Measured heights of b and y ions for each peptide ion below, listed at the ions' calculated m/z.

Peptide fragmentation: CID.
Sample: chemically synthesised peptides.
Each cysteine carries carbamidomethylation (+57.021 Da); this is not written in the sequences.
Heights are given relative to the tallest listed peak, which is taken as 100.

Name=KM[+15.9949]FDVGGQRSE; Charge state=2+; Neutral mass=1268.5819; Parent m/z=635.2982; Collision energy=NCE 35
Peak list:
    Peak: 276.138, Intensity: 12 b2
    Peak: 391.194, Intensity: 12 y3
    Peak: 519.252, Intensity: 12 y4
    Peak: 538.233, Intensity: 47 b4
    Peak: 561.772, Intensity: 6 b10²⁺
    Peak: 571.251, Intensity: 29 y10²⁺
    Peak: 576.274, Intensity: 18 y5
    Peak: 732.363, Intensity: 100 y7
    Peak: 847.390, Intensity: 35 y8
    Peak: 994.459, Intensity: 65 y9
    Peak: 1141.494, Intensity: 53 y10

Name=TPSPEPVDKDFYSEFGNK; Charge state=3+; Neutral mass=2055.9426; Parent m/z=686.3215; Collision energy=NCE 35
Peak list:
    Peak: 199.108, Intensity: 5 b2
    Peak: 261.156, Intensity: 1 y2
    Peak: 286.140, Intensity: 4 b3
    Peak: 318.177, Intensity: 3 y3
    Peak: 341.164, Intensity: 2 y6²⁺
    Peak: 422.695, Intensity: 3 y7²⁺
    Peak: 465.246, Intensity: 15 y4
    Peak: 476.243, Intensity: 1 b9²⁺
    Peak: 496.230, Intensity: 1 y8²⁺
    Peak: 512.235, Intensity: 8 b5
    Peak: 533.756, Intensity: 5 b10²⁺
    Peak: 553.743, Intensity: 2 y9²⁺
    Peak: 594.288, Intensity: 9 y5
    Peak: 607.290, Intensity: 10 b11²⁺
    Peak: 609.288, Intensity: 3 b6
    Peak: 617.791, Intensity: 5 y10²⁺
    Peak: 675.304, Intensity: 6 y11²⁺
    Peak: 681.320, Intensity: 3 y6
    Peak: 708.356, Intensity: 5 b7
    Peak: 724.838, Intensity: 2 y12²⁺
    Peak: 732.338, Intensity: 1 b13²⁺
    Peak: 773.365, Intensity: 70 y13²⁺
    Peak: 796.859, Intensity: 3 b14²⁺
    Peak: 823.383, Intensity: 9 b8
    Peak: 837.886, Intensity: 7 y14²⁺
    Peak: 844.384, Intensity: 19 y7
    Peak: 870.394, Intensity: 3 b15²⁺
    Peak: 886.412, Intensity: 100 y15²⁺
    Peak: 898.904, Intensity: 2 b16²⁺
    Peak: 929.928, Intensity: 72 y16²⁺
    Peak: 951.478, Intensity: 3 b9
    Peak: 955.926, Intensity: 3 b17²⁺
    Peak: 978.455, Intensity: 5 y17²⁺
    Peak: 991.452, Intensity: 11 y8
    Peak: 1066.505, Intensity: 2 b10
    Peak: 1106.479, Intensity: 9 y9
    Peak: 1213.573, Intensity: 2 b11
    Peak: 1234.574, Intensity: 2 y10
    Peak: 1545.722, Intensity: 1 y13

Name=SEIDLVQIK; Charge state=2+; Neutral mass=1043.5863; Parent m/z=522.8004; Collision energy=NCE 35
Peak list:
    Peak: 217.082, Intensity: 42 b2
    Peak: 244.166, Intensity: 5 y4²⁺
    Peak: 260.197, Intensity: 7 y2
    Peak: 330.166, Intensity: 14 b3
    Peak: 358.221, Intensity: 2 y6²⁺
    Peak: 388.255, Intensity: 21 y3
    Peak: 414.763, Intensity: 16 y7²⁺
    Peak: 445.193, Intensity: 11 b4
    Peak: 479.284, Intensity: 4 y8²⁺
    Peak: 487.324, Intensity: 33 y4
    Peak: 558.277, Intensity: 14 b5
    Peak: 600.408, Intensity: 13 y5
    Peak: 657.345, Intensity: 14 b6
    Peak: 715.435, Intensity: 63 y6
    Peak: 785.404, Intensity: 11 b7
    Peak: 828.519, Intensity: 100 y7
    Peak: 898.488, Intensity: 13 b8

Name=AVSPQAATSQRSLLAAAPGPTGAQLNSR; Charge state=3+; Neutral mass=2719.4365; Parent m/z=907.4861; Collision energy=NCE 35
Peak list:
    Peak: 472.251, Intensity: 2 y9²⁺
    Peak: 489.278, Intensity: 3 y4
    Peak: 549.289, Intensity: 49 y11²⁺
    Peak: 584.807, Intensity: 11 y12²⁺
    Peak: 617.337, Intensity: 2 y5
    Peak: 620.326, Intensity: 3 y13²⁺
    Peak: 625.330, Intensity: 1 b7
    Peak: 649.347, Intensity: 1 b13²⁺
    Peak: 688.374, Intensity: 3 y6
    Peak: 705.889, Intensity: 6 b14²⁺
    Peak: 741.407, Intensity: 8 b15²⁺
    Peak: 745.395, Intensity: 6 y7
    Peak: 768.928, Intensity: 2 y16²⁺
    Peak: 776.926, Intensity: 30 b16²⁺
    Peak: 812.444, Intensity: 89 y17²⁺
    Peak: 813.410, Intensity: 26 b9
    Peak: 846.443, Intensity: 3 y8
    Peak: 860.971, Intensity: 4 b18²⁺
    Peak: 889.481, Intensity: 8 b19²⁺
    Peak: 890.495, Intensity: 13 y18²⁺
    Peak: 943.496, Intensity: 15 y9
    Peak: 954.524, Intensity: 1 y19²⁺
    Peak: 988.532, Intensity: 1 b21²⁺
    Peak: 998.040, Intensity: 2 y20²⁺
    Peak: 1000.517, Intensity: 8 y10
    Peak: 1017.042, Intensity: 2 b22²⁺
    Peak: 1048.564, Intensity: 4 y21²⁺
    Peak: 1052.561, Intensity: 2 b23²⁺
    Peak: 1097.570, Intensity: 100 y11
    Peak: 1116.590, Intensity: 3 b24²⁺
    Peak: 1119.601, Intensity: 2 y23²⁺
    Peak: 1168.607, Intensity: 10 y12
    Peak: 1232.157, Intensity: 2 y25²⁺
    Peak: 1239.644, Intensity: 3 y13
    Peak: 1310.681, Intensity: 2 y14
    Peak: 1410.770, Intensity: 2 b14
    Peak: 1423.765, Intensity: 1 y15
    Peak: 1552.844, Intensity: 2 b16
    Peak: 1623.881, Intensity: 12 y17

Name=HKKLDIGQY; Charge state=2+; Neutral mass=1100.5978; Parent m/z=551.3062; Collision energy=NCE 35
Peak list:
    Peak: 182.081, Intensity: 2 y1
    Peak: 266.161, Intensity: 3 b2
    Peak: 310.140, Intensity: 10 y2
    Peak: 396.740, Intensity: 4 b7²⁺
    Peak: 460.769, Intensity: 100 b8²⁺
    Peak: 507.340, Intensity: 2 b4
    Peak: 735.451, Intensity: 4 b6
    Peak: 792.473, Intensity: 31 b7

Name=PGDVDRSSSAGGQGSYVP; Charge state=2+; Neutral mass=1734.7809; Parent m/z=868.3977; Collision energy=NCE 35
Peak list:
    Peak: 270.108, Intensity: 1 b3
    Peak: 484.204, Intensity: 4 b5
    Peak: 607.773, Intensity: 3 b13²⁺
    Peak: 636.284, Intensity: 2 b14²⁺
    Peak: 640.305, Intensity: 1 b6
    Peak: 679.800, Intensity: 3 b15²⁺
    Peak: 727.337, Intensity: 1 b7
    Peak: 733.847, Intensity: 2 y15²⁺
    Peak: 761.332, Intensity: 26 b16²⁺
    Peak: 810.866, Intensity: 100 b17²⁺
    Peak: 814.369, Intensity: 3 b8
    Peak: 819.871, Intensity: 5 y17²⁺
    Peak: 835.394, Intensity: 2 y9
    Peak: 901.401, Intensity: 1 b9
    Peak: 972.438, Intensity: 3 b10
    Peak: 1029.460, Intensity: 2 b11
    Peak: 1214.540, Intensity: 3 b13
    Peak: 1252.592, Intensity: 5 y13
    Peak: 1271.561, Intensity: 1 b14
    Peak: 1358.593, Intensity: 1 b15

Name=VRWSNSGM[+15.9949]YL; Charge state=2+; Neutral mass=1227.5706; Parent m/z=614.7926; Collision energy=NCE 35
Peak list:
    Peak: 256.177, Intensity: 18 b2
    Peak: 295.165, Intensity: 48 y2
    Peak: 442.256, Intensity: 15 b3
    Peak: 467.714, Intensity: 21 b8²⁺
    Peak: 499.222, Intensity: 18 y4
    Peak: 529.288, Intensity: 16 b4
    Peak: 549.245, Intensity: 100 b9²⁺
    Peak: 565.258, Intensity: 5 y9²⁺
    Peak: 586.254, Intensity: 35 y5
    Peak: 643.331, Intensity: 32 b5
    Peak: 700.297, Intensity: 11 y6
    Peak: 730.363, Intensity: 18 b6
    Peak: 787.385, Intensity: 15 b7
    Peak: 934.420, Intensity: 87 b8
    Peak: 973.408, Intensity: 35 y8
    Peak: 1097.483, Intensity: 11 b9

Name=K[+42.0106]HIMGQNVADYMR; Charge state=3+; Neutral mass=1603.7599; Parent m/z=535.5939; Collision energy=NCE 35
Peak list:
    Peak: 306.159, Intensity: 1 y2
    Peak: 328.147, Intensity: 2 y5²⁺
    Peak: 369.192, Intensity: 2 b6²⁺
    Peak: 377.681, Intensity: 2 y6²⁺
    Peak: 421.256, Intensity: 2 b3
    Peak: 426.213, Intensity: 13 b7²⁺
    Peak: 434.703, Intensity: 3 y7²⁺
    Peak: 469.223, Intensity: 4 y3
    Peak: 475.747, Intensity: 100 b8²⁺
    Peak: 511.266, Intensity: 16 b9²⁺
    Peak: 527.243, Intensity: 1 y9²⁺
    Peak: 568.779, Intensity: 2 b10²⁺
    Peak: 584.250, Intensity: 13 y4
    Peak: 650.311, Intensity: 2 b11²⁺
    Peak: 655.287, Intensity: 63 y5
    Peak: 715.831, Intensity: 2 b12²⁺
    Peak: 737.376, Intensity: 3 b6
    Peak: 754.355, Intensity: 2 y6
    Peak: 851.419, Intensity: 6 b7
    Peak: 868.398, Intensity: 1 y7

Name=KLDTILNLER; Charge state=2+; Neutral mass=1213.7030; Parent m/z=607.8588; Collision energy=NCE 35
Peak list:
    Peak: 175.119, Intensity: 8 y1
    Peak: 242.186, Intensity: 7 b2
    Peak: 286.176, Intensity: 3 b5²⁺
    Peak: 304.162, Intensity: 52 y2
    Peak: 342.718, Intensity: 1 b6²⁺
    Peak: 357.213, Intensity: 16 b3
    Peak: 379.232, Intensity: 2 y6²⁺
    Peak: 399.740, Intensity: 4 b7²⁺
    Peak: 417.246, Intensity: 100 y3
    Peak: 429.756, Intensity: 2 y7²⁺
    Peak: 456.282, Intensity: 2 b8²⁺
    Peak: 458.261, Intensity: 4 b4
    Peak: 487.269, Intensity: 2 y8²⁺
    Peak: 520.803, Intensity: 4 b9²⁺
    Peak: 531.289, Intensity: 27 y4
    Peak: 543.811, Intensity: 8 y9²⁺
    Peak: 571.345, Intensity: 10 b5
    Peak: 644.373, Intensity: 13 y5
    Peak: 684.429, Intensity: 2 b6
    Peak: 757.457, Intensity: 2 y6
    Peak: 798.472, Intensity: 56 b7
    Peak: 858.504, Intensity: 13 y7
    Peak: 911.556, Intensity: 42 b8
    Peak: 973.531, Intensity: 16 y8
    Peak: 1040.599, Intensity: 26 b9
    Peak: 1086.615, Intensity: 3 y9

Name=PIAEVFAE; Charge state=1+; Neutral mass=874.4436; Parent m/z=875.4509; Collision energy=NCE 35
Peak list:
    Peak: 282.181, Intensity: 5 b3
    Peak: 366.166, Intensity: 1 y3
    Peak: 411.224, Intensity: 29 b4
    Peak: 465.234, Intensity: 3 y4
    Peak: 510.292, Intensity: 52 b5
    Peak: 594.277, Intensity: 6 y5
    Peak: 657.361, Intensity: 85 b6
    Peak: 665.314, Intensity: 7 y6
    Peak: 728.398, Intensity: 100 b7